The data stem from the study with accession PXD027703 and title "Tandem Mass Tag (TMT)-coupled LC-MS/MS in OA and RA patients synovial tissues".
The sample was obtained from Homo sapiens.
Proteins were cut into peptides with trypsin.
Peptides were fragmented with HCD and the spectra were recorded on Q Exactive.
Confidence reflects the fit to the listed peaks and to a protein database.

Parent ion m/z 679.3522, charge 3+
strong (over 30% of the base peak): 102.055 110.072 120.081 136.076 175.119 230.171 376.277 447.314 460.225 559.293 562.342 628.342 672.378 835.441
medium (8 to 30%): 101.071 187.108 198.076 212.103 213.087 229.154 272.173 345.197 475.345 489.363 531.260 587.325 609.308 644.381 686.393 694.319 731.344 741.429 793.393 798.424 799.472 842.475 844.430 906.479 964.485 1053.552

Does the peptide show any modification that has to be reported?
Modified: yes (a TMT 6/10/11-plex tag on the N-terminus).

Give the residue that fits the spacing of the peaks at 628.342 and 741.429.
Spacing 113.087 -> leucine or isoleucine (L/I), residue mass 113.084.

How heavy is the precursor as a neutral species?
Neutral mass = 3 × (m/z − 1.00728) = 2035.035 Da.

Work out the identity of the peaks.
y1 +R 175.119; y5 628.342; y6 +L 741.429; y7 +T 842.475; b1 +[+229.1629]-D 345.197; b2 +D 460.225; b3 +V 559.293; b4 +L 672.378; b5 +Y 835.441; b6 +E 964.485; a4 644.381; internal PN 212.103; imm(E) 102.055; imm(Y) 136.076; cleaved tag 230.171

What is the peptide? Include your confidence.
[+229.1629]-DDVLYETETLPNLER (confidence 99%)

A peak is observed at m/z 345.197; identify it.
That's b1 at m/z 345.197, in other words the first residue (D), charge 1+.